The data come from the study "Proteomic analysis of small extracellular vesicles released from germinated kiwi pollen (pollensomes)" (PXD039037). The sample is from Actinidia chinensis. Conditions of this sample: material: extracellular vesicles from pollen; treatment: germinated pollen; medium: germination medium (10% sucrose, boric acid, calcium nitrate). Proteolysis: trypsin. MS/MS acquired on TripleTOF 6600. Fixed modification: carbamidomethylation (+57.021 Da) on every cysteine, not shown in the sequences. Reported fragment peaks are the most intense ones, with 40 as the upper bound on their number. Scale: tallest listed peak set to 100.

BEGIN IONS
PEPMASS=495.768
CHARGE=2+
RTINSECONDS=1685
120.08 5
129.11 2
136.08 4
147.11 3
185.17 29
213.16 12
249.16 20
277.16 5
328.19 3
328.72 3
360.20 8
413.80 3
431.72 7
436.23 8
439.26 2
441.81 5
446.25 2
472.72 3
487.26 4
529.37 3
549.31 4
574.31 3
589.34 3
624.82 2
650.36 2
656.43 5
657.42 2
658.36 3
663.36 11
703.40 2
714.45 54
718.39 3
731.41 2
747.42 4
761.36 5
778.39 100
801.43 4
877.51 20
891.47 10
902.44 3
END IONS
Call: VIDNLNFR
Est. probability: 65%
Not ruled out: VIDNINFR (prob. 25%)
These differ only by I and L, which have the same mass.
Observed mass: 989.521 Da
Peaks accounted for for the leading candidate: [(436.23, "y3"), (549.31, "y4"), (663.36, "y5"), (778.39, "y6"), (891.47, "y7"), (446.25, "y7++"), (213.16, "b2"), (328.19, "b3"), (761.36, "y6-NH3"), (185.17, "a2"), (487.26, "p-NH3++"), (120.08, "imm F")]